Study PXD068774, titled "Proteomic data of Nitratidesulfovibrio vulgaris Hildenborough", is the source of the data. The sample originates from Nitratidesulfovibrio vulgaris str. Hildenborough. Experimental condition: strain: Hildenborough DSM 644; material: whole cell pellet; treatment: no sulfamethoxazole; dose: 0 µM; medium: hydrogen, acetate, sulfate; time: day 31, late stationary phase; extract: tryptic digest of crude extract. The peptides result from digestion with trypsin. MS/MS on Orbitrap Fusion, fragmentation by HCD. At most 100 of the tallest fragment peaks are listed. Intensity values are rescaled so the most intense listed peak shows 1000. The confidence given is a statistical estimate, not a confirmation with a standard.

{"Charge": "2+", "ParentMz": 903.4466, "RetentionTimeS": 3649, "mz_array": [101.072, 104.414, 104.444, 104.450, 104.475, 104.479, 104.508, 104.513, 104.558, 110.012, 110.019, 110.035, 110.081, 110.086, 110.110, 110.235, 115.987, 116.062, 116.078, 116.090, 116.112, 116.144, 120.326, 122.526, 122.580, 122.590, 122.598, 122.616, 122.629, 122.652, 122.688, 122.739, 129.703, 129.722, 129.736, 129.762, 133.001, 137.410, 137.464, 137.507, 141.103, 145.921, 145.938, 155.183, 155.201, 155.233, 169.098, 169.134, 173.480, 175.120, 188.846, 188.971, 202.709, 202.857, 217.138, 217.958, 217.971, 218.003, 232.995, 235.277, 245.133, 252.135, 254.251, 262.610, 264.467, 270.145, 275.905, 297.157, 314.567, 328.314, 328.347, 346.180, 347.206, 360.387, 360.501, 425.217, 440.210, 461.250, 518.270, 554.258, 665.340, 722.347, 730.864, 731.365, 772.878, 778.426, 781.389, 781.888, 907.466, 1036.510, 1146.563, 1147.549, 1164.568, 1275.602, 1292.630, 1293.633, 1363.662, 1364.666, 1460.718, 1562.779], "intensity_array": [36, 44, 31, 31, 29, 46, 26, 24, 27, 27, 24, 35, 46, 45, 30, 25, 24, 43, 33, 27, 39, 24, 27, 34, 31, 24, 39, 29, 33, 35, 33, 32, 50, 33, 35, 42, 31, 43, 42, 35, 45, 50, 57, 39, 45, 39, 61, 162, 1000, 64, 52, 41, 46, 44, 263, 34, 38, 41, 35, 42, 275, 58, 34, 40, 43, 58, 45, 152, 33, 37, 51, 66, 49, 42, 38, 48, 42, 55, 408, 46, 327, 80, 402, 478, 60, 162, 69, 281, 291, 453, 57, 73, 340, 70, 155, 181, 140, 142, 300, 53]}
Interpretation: LMTPAQQEELFGNTAR
Certainty: 0.99
Calculated mass: 1804.8778 Da
Bond coverage: 13 of 15
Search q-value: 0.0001
Source protein: Catalase (katA, Q72WJ8)
Protein positions: 429-444
Protein's organism: Nitratidesulfovibrio vulgaris
Observed mass: 1804.879 Da
Residues the ladder does not order: L1-M2, T14-A15
Matched peaks: 101.072 = Q immonium | 141.103 = PA-CO internal | 169.098 = PA internal | 175.120 = y1 | 217.138 = a2 | 245.133 = b2 | 252.135 = TPA-H2O internal | 270.145 = TPA internal | 297.157 = PAQ internal | 346.180 = b3 | 347.206 = y3 | 425.217 = PAQQ internal | 461.250 = y4 | 518.270 = y5 | 554.258 = PAQQE internal | 665.340 = y6 | 722.347 = y13-NH3²⁺ | 730.864 = y13²⁺ | 731.365 = y13²⁺ isotope | 772.878 = y14-NH3²⁺ | 778.426 = y7 | 781.389 = y14²⁺ | 907.466 = y8 | 1036.510 = y9 | 1146.563 = y10-H2O | 1147.549 = y10-NH3 | 1164.568 = y10 | 1275.602 = y11-NH3 | 1292.630 = y11 | 1293.633 = y11 isotope | 1363.662 = y12 | 1364.666 = y12 isotope | 1460.718 = y13